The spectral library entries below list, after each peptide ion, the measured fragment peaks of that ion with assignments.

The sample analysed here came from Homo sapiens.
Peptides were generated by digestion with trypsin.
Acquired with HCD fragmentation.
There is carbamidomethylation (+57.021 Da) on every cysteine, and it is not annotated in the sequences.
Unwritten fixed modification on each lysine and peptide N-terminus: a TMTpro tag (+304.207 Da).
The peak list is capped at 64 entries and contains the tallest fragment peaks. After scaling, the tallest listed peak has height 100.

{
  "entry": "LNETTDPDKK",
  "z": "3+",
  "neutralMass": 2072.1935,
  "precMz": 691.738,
  "ms2": {"110.071": 16.7, "173.149": 6.2, "175.118": 6.0, "227.744": 6.1, "230.170": 41.1, "232.178": 13.2, "233.180": 24.3, "305.215": [43.1, "intact tag"], "323.226": 6.2, "388.289": 15.9, "390.305": [18.9, "a(1)"], "406.263": 7.3, "418.299": [38.6, "b(1)"], "442.314": [26.4, "y(2)(2+)"], "451.320": [47.2, "y(1)"], "477.301": 8.4, "482.307": 7.3, "532.342": [19.1, "b(2)"], "547.854": 5.8, "548.354": [100.0, "y(4)(2+)"], "563.348": 9.7, "579.278": 10.8, "591.342": 52.6, "633.388": [9.8, "a(3)"], "645.387": [6.0, "int. PDK"], "661.382": [27.0, "b(3)"], "706.915": [5.4, "y(7)(2+)"], "722.487": 14.7, "723.484": 16.2, "727.501": 6.6, "728.504": 7.6, "734.440": [7.8, "a(4)"], "762.433": [12.9, "b(4)"], "773.430": 5.8, "775.428": 7.2, "791.495": 8.2, "828.455": [11.8, "y(9)(2+)"], "864.530": 5.4, "883.620": [14.8, "y(2)"], "885.499": 5.7, "917.547": 7.3, "933.574": 10.3, "934.569": 39.1, "935.564": 60.2, "938.575": 22.0, "940.578": 25.4, "948.530": 7.7, "956.044": 11.1, "956.534": 17.0, "957.034": 51.2, "959.540": 30.8, "978.505": [93.7, "b(6)"], "1095.701": [21.1, "y(4)"], "1190.581": [20.9, "b(8)"], "1222.701": 5.4, "1225.665": 8.1, "1226.709": 6.3, "1227.706": 9.6, "1734.912": 10.3, "1750.930": 15.9, "1752.930": 19.3, "1758.951": 7.5, "1762.964": 8.5, "1764.949": 6.3}
}
Posterior probability: 0.99

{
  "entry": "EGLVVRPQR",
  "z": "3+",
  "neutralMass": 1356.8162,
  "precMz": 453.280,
  "ms2": {"110.071": 14.2, "112.087": [26.9, "imm. R-NH3"], "115.052": 11.7, "115.086": 11.3, "116.070": 9.7, "120.069": 7.1, "143.118": 7.3, "158.092": [9.6, "y(1)-NH3"], "175.119": [94.6, "y(1)"], "207.643": 18.6, "221.641": 7.1, "226.119": [14.8, "int. PQ"], "230.171": 13.7, "232.178": 9.2, "233.180": 9.2, "239.150": 9.3, "244.152": 6.9, "305.215": [18.7, "intact tag"], "382.219": [9.1, "y(3)-H2O"], "383.203": [28.1, "y(3)-NH3"], "400.230": [78.7, "y(3)"], "425.294": 7.0, "434.254": [14.6, "b(1)"], "436.300": 11.2, "451.320": 7.6, "462.789": [73.4, "y(8)(2+)"], "491.279": [60.2, "b(2)"], "522.276": 9.6, "527.309": 8.6, "539.303": [35.0, "y(4)-NH3"], "564.831": 9.5, "576.368": [19.3, "a(3)"], "590.333": 14.7, "590.834": 19.8, "592.345": 13.0, "592.841": 15.4, "593.343": 17.5, "595.365": 11.0, "598.347": 32.6, "598.846": 90.9, "599.346": 100.0, "601.353": 77.9, "601.854": 78.8, "604.363": [73.3, "b(3)"], "612.845": 7.0, "613.374": 7.3, "613.844": 8.4, "615.344": 10.1, "638.371": [85.4, "y(5)-NH3"], "694.431": 9.2, "703.430": [29.4, "b(4)"], "737.438": [63.3, "y(6)-NH3"], "745.433": 7.3, "768.469": 19.4, "850.524": [12.3, "y(7)-NH3"], "864.537": 11.9, "882.549": 8.0, "897.515": 7.1, "907.544": [63.8, "y(8)-NH3"], "924.570": [13.9, "y(8)"], "993.583": 7.2, "995.576": 7.1, "1036.585": 17.0, "1041.587": 7.4}
}
Posterior probability: 0.99

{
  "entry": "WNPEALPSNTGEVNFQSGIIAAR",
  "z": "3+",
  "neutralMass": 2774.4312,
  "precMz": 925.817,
  "ms2": {"120.081": [4.0, "imm. F"], "157.097": [5.0, "int. PS-CO"], "175.118": [17.2, "y(1)"], "185.092": [5.6, "int. PS"], "199.107": [7.1, "int. PE-CO"], "216.097": [6.3, "int. NT"], "227.102": [16.2, "int. PE"], "246.156": [8.0, "y(2)"], "281.124": [6.9, "int. PSN-H2O"], "298.139": [8.8, "int. PEA"], "299.134": [10.5, "int. PSN"], "303.172": 3.8, "305.215": [5.7, "intact tag"], "317.193": [16.3, "y(3)"], "351.699": 6.9, "382.171": 4.0, "400.182": [8.0, "int. PSNT"], "407.707": 8.9, "416.220": 10.5, "418.299": 3.9, "430.276": [13.0, "y(4)"], "451.320": 5.9, "463.299": [6.2, "a(1)"], "491.294": [21.6, "b(1)"], "558.250": 3.7, "564.404": 4.1, "568.234": 4.4, "569.218": 5.4, "577.342": [5.1, "a(2)"], "586.245": [8.0, "int. PSNTGE"], "600.381": [10.7, "y(6)"], "605.336": [100.0, "b(2)"], "687.412": [21.7, "y(7)"], "798.450": [3.8, "y(8)-NH3"], "803.436": [4.9, "a(4)"], "815.472": [19.8, "y(8)"], "831.431": [32.6, "b(4)"], "845.577": 7.9, "846.580": 7.9, "874.474": [11.3, "a(5)"], "892.458": 6.6, "902.468": [65.7, "b(5)"], "962.539": [18.4, "y(9)"], "987.556": [8.6, "a(6)"], "1005.541": 5.8, "1006.544": 7.5, "1015.552": [45.6, "b(6)"], "1059.558": [4.4, "y(10)-NH3"], "1076.581": [33.5, "y(10)"], "1175.648": [18.5, "y(11)"], "1176.652": [19.0, "y(11) 13C"], "1304.689": [4.9, "y(12)"], "1305.696": [5.6, "y(12) 13C"], "1361.712": [15.3, "y(13)"], "1362.715": [19.5, "y(13) 13C"], "1462.760": [5.4, "y(14)"], "1463.762": [7.7, "y(14) 13C"], "1577.809": 3.6, "1664.837": 5.0, "1690.979": 4.3, "1743.872": [4.9, "y(17)-NH3"], "1744.867": [5.9, "y(17)-NH3 13C"], "1760.886": [9.1, "y(17)"], "1761.889": 19.5}
}
Posterior probability: 0.99